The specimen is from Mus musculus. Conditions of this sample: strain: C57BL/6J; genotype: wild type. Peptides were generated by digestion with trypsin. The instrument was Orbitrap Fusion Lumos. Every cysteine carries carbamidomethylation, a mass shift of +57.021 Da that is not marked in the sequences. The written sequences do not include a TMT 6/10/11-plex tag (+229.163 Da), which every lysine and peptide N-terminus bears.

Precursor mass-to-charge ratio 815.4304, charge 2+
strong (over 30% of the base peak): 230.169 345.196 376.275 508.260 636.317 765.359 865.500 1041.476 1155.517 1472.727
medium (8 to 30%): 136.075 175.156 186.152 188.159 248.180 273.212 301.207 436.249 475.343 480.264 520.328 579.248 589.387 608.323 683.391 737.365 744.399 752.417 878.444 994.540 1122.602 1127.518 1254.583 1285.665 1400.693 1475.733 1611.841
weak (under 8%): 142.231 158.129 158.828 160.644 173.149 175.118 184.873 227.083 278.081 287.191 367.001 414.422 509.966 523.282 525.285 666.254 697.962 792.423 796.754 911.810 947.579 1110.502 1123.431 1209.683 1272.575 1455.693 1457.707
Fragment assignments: intact tag 230.17; b1 345.20; b4 765.36; y1 376.28; b7 1155.52; b3 636.32; b6 1041.48; b2 508.26; y5 865.50; a2 480.26; y6 994.54; b5 878.44; a4 737.37; y4 752.42; a3 608.32; y8 1285.67; b8 1254.58; y3 589.39; y2 475.34; y7 1122.60; a7 1127.52; imm Y 136.08; internal-M(diox)N 278.08
Best candidate: DYQELM(diox)NVK, good, 90%
Modified residues: dioxidation on M6
Chemical formula: C65[13C]8H118N14[15N]2O23S
Precursor error: -1.4 ppm
Explained intensity: 63%
Bonds covered: 8 of 8
Species: Homo sapiens
Precursor neutral mass: 1628.846 Da
Order not fixed by the main ion series: none